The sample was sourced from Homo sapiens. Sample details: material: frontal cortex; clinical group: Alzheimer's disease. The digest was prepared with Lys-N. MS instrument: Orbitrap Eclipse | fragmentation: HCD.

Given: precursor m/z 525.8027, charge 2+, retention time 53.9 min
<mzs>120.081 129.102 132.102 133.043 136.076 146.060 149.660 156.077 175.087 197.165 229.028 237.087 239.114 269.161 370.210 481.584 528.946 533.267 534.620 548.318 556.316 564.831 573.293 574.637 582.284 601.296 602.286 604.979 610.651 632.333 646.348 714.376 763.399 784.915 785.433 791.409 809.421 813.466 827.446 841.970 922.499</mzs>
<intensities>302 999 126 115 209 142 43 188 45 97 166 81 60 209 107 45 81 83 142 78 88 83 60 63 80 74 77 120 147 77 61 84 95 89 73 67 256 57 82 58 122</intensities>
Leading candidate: KIYLYTHL, probability 99%
Mods: none
Formula: C52H79N11O12
Error: -0.1 ppm
Cleavages seen: 7 of 7
Protein: Uncharacterized protein KIAA0513 (KIAA0513, O60268)
Taxon: Homo sapiens
Precursor neutral mass: 1049.591 Da
Peaks accounted for: y1 132.102, y2 269.161, y3 370.210, y4 533.267, y5 646.348, y6 809.421, y7 922.499, y6-H2O 791.409, immonium Y 136.076